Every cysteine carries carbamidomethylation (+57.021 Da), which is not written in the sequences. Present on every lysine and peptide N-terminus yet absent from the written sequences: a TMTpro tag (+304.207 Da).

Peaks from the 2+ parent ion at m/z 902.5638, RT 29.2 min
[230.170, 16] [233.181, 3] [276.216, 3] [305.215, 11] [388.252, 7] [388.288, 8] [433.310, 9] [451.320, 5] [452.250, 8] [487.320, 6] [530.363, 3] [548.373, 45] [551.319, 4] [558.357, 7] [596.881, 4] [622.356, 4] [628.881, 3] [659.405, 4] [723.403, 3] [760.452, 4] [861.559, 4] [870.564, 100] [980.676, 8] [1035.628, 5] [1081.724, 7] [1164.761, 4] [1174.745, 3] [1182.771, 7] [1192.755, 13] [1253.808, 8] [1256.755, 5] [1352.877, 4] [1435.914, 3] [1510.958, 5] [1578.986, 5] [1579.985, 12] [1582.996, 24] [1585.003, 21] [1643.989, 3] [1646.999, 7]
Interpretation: M(ox)VATTKPK
How sure: very strong
Modifications: oxidation on M1
Chemical formula: C62[13C]21H145N13[15N]6O21S
Mass error: +1.1 ppm
Intensity explained: 67%
Bond coverage: 7 of 7
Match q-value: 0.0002
Neutral mass: 1803.113 Da
Stretches of unproven order: none
Annotation: {"p-CH4SO 2+": 870.564, "y2": 548.373, "b6-CH4SO": 1192.755, "cleaved tag": 305.215, "y1-H2O": 433.310, "b1": 452.250, "y3": 980.676, "y6": 1253.808, "y4": 1081.724, "b3-CH4SO": 558.357, "y5": 1182.771, "b2-CH4SO": 487.320, "y1": 451.320, "b6": 1256.755, "y7": 1352.877, "b4-CH4SO": 659.405, "b2": 551.319, "b5-CH4SO": 760.452, "b3": 622.356, "y5-H2O": 1164.761, "y2-H2O": 530.363, "b6 2+": 628.881, "b4": 723.403}

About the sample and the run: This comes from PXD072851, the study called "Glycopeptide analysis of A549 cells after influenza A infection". Sample conditions: organism: Homo sapiens; influenza A virus; strain: A549; material: cells; fraction: F14. Proteins were subjected to digestion with trypsin. Which fragmentation method? HCD.